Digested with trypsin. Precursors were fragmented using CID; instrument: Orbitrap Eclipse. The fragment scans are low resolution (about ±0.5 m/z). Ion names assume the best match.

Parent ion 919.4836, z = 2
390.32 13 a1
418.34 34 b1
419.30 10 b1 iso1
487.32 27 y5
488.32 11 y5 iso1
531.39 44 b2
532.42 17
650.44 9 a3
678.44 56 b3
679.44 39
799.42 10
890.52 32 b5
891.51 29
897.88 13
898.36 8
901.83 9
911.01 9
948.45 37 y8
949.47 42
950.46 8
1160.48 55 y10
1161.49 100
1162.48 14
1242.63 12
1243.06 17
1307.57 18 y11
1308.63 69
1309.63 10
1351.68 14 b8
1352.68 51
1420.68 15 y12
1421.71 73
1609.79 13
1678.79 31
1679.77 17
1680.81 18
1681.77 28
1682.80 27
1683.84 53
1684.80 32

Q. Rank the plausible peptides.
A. [TMTpro]-LLFPDC[Carbamidomethyl]WDVVGGR (0.99)

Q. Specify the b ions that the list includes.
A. b1, b2, b3, b5 and b8.